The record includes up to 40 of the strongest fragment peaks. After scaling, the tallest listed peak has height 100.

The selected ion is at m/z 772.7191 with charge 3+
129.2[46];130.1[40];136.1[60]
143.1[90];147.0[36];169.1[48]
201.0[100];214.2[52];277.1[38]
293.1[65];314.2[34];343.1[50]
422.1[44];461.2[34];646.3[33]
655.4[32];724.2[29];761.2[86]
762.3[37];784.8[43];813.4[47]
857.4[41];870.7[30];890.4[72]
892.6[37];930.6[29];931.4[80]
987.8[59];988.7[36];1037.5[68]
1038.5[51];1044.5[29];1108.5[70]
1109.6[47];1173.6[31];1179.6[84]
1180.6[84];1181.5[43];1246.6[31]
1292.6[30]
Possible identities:
1. AAAEIYEEFLAAFEGGDASKVK (prob. 0.99)
Theoretical neutral mass: 2315.1321 Da; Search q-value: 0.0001; Measured neutral mass: 2315.135 Da
Peak assignments: {"immonium Y": 136.1, "b2": 143.1, "y1": 147.0, "b3": 214.2, "b4": 343.1, "y4": 461.2, "y8": 761.2, "y8 13C": 762.3, "y15++": 784.8, "y9": 890.4, "y17++": 931.4, "y18++": 987.8, "y10": 1037.5, "y10 13C": 1038.5, "y11": 1108.5, "y11 13C": 1109.6, "y12": 1179.6, "y13": 1292.6}

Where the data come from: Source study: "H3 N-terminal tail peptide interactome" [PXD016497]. Origin (species): Xenopus laevis. Experimental condition: material: egg extract; extract: biotinylated H3.3 N-terminal tail peptide pull-down, streptavidin beads. Peptides were generated by digestion with trypsin. These are HCD spectra acquired on Orbitrap Fusion. MS2 resolution: low (0.5 m/z tolerance).